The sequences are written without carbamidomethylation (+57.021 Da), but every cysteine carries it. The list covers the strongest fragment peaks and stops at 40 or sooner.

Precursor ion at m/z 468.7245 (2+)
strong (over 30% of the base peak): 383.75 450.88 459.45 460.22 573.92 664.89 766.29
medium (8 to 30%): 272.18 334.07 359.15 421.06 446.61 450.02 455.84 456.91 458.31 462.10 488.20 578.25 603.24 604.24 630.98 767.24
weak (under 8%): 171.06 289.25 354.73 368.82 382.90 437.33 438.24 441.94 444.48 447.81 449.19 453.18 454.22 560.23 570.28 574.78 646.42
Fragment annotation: 272.18 y(2) +PR | 359.15 y(3) +S | 488.20 y(4) +E | 603.24 y(5) +D | 766.29 y(6) +Y | 383.75 y(6)^2 | 171.06 b(2) +GL | 334.07 b(3) +Y | 449.19 b(4) +D | 578.25 b(5) +E | 560.23 b(5)-H2O | 459.45 precursor-H2O^2 | 604.24 y(5) M+1 | 767.24 y(6) M+1
Call: GLYDESPR (0.99)
Share of listed intensity explained: 45%
Cleavages seen: 5 of 7
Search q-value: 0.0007
Precursor neutral mass: 935.434 Da
Order not fixed by the main ion series: G1-L2, P7-R8

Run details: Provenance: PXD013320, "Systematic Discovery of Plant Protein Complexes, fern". Sample organism: Ceratopteris richardii. Experimental condition: run type: fraction series; material: frond extract; extract: native extract, size exclusion chromatography. Protease: trypsin. The instrument in this experiment was Orbitrap Fusion. Low-resolution MS/MS; allow 0.5 m/z on fragment masses.